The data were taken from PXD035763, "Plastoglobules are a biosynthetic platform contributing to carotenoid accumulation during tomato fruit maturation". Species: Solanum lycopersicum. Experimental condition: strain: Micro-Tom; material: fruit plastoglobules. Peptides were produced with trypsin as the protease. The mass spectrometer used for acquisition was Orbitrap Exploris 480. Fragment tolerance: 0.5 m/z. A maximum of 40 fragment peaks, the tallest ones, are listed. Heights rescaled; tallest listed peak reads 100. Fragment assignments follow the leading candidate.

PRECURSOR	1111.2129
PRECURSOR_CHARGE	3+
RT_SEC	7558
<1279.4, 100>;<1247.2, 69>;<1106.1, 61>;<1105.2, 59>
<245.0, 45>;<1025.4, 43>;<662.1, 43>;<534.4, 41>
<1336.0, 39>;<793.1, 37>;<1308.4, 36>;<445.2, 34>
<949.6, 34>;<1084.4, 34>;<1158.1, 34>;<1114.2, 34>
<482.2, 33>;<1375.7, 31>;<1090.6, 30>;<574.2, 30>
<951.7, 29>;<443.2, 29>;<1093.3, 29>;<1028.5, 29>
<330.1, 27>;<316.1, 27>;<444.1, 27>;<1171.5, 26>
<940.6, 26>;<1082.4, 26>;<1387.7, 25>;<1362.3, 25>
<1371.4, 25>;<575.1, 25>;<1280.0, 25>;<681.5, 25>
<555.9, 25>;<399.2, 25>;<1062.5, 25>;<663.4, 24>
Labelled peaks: 330.1 b3-NH3, 574.2 b5-NH3, 662.1 b6, 1090.6 y9, 1105.2 p-H2O+++, 1171.5 y20++, 1279.4 y22++, 1336.0 y23++, 1362.3 y24-H2O++, 1371.4 y24++
Assignment: QAFDEAISELDTLGEESYKDSTLIM[+15.9949]QLLR (high)
PTMs: oxidation on M25
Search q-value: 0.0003
Taxon: Solanum lycopersicum
Neutral mass: 3330.617 Da
Order taken from the database: Q1-E5, S8-E9, L10-D20, S21-R29